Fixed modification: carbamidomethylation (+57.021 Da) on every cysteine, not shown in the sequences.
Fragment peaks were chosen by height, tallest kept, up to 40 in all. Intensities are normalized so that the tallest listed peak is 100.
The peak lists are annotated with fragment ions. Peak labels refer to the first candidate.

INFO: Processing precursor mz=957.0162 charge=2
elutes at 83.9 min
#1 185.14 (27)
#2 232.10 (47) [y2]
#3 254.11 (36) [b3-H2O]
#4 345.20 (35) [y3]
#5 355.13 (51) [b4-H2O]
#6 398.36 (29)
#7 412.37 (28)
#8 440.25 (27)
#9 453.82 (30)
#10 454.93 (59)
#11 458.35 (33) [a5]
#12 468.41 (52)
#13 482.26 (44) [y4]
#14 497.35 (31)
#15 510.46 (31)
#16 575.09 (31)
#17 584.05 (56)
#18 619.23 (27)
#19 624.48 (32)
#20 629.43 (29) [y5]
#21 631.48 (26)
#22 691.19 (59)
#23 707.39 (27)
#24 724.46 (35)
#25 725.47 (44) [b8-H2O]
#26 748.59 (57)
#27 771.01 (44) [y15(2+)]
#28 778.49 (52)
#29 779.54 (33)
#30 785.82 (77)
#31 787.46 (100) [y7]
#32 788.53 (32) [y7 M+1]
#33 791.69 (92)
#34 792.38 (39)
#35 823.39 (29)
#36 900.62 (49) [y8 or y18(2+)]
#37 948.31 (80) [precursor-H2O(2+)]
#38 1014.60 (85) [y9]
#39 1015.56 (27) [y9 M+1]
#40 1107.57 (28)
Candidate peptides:
1. LGTTLGEAGVNIGTFHLGR | good, 90%
Chemical formula: C84H137N25O26; Explained intensity: 42%; Backbone bonds with an ion: 7 of 18; Precursor neutral mass: 1912.018 Da; Residues whose order the peaks leave open: L1-T4, L5-V10, N11-I12, G13-T14, G18-R19

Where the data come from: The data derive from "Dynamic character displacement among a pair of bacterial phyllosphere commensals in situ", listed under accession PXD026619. Species in the dataset: Rhizobium sp. Leaf68 and Sphingomonas sp. Leaf257. Protein digestion was performed with trypsin. For these measurements the instrument was Orbitrap Fusion and fragmentation was done by HCD. Fragment m/z values are accurate only to about 0.5.